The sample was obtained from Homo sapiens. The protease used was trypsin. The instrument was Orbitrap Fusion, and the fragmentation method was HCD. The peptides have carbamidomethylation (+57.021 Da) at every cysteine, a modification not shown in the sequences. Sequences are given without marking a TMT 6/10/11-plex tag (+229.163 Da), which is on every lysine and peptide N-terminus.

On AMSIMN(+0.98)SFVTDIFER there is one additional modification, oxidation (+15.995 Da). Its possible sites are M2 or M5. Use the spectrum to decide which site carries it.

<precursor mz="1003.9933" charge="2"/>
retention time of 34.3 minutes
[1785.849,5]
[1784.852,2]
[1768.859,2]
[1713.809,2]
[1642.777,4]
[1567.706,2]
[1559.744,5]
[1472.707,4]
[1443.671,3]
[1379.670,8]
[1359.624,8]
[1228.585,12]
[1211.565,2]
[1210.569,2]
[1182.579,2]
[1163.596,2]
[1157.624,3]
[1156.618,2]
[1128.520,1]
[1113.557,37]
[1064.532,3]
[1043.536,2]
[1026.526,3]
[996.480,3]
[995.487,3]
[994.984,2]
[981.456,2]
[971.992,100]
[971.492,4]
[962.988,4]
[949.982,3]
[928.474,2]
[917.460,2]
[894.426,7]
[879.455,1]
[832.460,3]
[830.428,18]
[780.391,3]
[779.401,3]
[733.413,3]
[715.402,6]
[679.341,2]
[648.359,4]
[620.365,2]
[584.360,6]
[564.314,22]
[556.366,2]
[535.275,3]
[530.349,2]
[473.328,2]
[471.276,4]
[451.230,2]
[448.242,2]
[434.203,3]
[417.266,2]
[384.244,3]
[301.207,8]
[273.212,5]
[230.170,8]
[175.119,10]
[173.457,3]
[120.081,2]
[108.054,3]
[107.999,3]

y11 at 1359.624, y12 at 1472.707 and y13 at 1559.744 can be matched with the modification on M2, but not with it on M5. The residue carrying it is M2: AM(+15.99)SIMN(+0.98)SFVTDIFER.

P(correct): 99%
Peak annotations:
- F immonium, 120.081
- y1, 175.119
- tag ion, 230.170
- a1, 273.212
- b1, 301.207
- b2-CH4SO, 384.244
- y3-NH3, 434.203
- b2, 448.242
- y3, 451.230
- b3-CH4SO, 471.276
- b3, 535.275
- y4, 564.314
- b4-CH4SO, 584.360
- a4, 620.365
- b4, 648.359
- y5, 679.341
- b5-CH4SO, 715.402
- b5, 779.401
- y6, 780.391
- b6-CH4SO, 830.428
- y7, 879.455
- b6, 894.426
- b7-CH4SO, 917.460
- p-CH4SO^2, 971.992
- b7, 981.456
- p-H2O^2, 994.984
- p-NH3^2, 995.487
- y8, 1026.526
- b8-CH4SO, 1064.532
- y9, 1113.557
- b8, 1128.520
- b9-CH4SO, 1163.596
- b9-NH3, 1210.569
- y10-NH3, 1211.565
- y10, 1228.585
- y11, 1359.624
- b11-CH4SO, 1379.670
- b11, 1443.671
- y12, 1472.707
- y13, 1559.744
- y14-CH4SO, 1642.777
- b14-CH4SO, 1768.859